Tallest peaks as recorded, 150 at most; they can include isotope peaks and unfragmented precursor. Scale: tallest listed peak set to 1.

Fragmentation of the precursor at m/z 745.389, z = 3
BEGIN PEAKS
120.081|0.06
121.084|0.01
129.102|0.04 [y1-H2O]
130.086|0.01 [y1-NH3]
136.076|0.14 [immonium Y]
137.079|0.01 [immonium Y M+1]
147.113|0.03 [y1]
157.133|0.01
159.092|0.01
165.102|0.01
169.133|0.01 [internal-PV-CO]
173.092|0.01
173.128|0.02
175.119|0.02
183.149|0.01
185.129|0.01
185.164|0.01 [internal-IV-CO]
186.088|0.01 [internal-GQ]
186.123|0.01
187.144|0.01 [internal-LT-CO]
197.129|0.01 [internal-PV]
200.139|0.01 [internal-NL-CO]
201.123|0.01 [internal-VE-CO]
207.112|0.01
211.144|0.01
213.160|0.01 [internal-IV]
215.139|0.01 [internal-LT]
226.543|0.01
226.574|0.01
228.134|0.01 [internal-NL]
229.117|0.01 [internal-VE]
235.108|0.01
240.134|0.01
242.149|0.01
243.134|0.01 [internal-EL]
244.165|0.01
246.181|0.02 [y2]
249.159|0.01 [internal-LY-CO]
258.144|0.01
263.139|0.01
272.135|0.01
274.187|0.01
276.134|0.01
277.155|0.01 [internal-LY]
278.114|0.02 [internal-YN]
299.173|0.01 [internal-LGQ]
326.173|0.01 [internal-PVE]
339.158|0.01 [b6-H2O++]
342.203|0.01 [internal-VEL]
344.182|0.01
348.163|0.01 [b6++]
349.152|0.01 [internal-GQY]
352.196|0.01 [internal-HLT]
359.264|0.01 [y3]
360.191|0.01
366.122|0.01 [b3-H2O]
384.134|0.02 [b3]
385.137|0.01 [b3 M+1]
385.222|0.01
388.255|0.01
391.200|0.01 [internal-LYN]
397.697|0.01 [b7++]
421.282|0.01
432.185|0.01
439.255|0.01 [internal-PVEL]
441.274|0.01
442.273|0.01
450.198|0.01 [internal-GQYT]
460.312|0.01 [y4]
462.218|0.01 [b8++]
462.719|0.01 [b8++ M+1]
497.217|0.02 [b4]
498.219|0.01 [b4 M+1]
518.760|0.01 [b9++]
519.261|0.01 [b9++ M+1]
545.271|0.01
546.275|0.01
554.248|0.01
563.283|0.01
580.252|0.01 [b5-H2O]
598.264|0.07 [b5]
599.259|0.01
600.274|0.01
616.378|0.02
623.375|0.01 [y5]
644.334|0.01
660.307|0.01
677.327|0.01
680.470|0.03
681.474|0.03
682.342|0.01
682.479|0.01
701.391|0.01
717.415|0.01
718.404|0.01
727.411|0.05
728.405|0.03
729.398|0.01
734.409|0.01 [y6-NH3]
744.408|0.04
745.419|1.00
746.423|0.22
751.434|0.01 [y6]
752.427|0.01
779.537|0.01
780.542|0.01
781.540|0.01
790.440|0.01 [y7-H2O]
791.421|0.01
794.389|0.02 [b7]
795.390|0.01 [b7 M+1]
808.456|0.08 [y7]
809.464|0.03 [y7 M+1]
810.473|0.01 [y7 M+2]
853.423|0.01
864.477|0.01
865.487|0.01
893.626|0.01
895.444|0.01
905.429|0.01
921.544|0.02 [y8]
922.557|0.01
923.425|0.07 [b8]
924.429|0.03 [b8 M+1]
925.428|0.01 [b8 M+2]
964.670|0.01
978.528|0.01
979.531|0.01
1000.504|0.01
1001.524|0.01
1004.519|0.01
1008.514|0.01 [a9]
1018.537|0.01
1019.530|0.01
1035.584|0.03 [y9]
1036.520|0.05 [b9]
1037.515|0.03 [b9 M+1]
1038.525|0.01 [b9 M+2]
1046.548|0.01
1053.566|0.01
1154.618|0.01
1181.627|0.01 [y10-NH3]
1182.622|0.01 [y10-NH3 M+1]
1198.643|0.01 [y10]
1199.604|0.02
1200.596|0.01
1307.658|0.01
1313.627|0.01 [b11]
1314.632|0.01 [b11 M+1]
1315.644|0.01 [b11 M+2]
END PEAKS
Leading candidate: DMHLTPVELYNLGQYTIVK, 99%
Calculated monoisotopic mass: 2233.1453 Da | Matched intensity: 37% | Backbone bonds with an ion: 16 of 18 | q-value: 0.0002 | From protein: Tail specific protease domain-containing protein (Ferpe_0576, H9UB15) | Protein positions: 209-227 | Protein's organism: Fervidobacterium pennivorans | Order taken from the database: D1-H3
Looks chimeric with: FSFQNFSELLQK [z=2] - b2 235.11, y3 388.26, y6 717.42, y7 864.48, y8 978.53

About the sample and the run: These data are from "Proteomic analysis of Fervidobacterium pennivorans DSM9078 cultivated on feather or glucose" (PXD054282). The material is from Fervidobacterium pennivorans DSM 9078. Experimental condition: strain: DSM 9078; genome: CP003260. Proteins were cut into peptides with trypsin. Source instrument: Orbitrap Exploris 480.